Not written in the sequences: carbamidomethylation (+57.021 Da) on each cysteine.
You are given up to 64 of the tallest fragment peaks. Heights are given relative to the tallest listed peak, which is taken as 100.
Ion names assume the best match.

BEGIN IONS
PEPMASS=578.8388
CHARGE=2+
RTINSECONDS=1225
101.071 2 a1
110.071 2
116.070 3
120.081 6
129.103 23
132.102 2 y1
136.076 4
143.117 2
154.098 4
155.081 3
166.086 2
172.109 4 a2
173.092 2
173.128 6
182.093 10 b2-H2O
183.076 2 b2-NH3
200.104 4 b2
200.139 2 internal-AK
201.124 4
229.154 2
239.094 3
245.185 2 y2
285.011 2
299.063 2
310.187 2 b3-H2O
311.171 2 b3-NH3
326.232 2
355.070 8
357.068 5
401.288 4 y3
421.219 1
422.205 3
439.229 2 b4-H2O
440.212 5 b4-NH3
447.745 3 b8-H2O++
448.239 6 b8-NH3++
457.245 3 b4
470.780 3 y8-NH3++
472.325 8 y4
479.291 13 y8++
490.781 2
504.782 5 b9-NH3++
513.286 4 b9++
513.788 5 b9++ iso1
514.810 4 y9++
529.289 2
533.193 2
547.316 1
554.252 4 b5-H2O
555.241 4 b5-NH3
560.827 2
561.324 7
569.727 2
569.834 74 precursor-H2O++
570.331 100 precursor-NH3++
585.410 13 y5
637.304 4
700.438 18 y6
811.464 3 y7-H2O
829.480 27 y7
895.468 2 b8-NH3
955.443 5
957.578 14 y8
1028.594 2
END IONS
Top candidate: QAKEDLARLL - 0.99
Mods: none | Mass error: +1.6 ppm | Bond coverage: 9 of 9 | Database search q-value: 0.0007 | Precursor neutral mass: 1155.663 Da | Termini: one end was not made by the enzyme | Order not shown by the fragments: none

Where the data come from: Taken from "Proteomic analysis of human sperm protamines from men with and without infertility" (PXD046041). Source species: Homo sapiens. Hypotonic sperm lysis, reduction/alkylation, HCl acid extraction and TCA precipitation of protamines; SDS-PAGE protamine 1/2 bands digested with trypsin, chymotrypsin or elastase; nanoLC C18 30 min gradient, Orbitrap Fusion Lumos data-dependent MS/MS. Experimental condition: material: sperm; extract: acid-extracted protamines, gel bands of protamine 1 and 2. Protein digestion was performed with chymotrypsin. Note that the instrument was Orbitrap Fusion Lumos.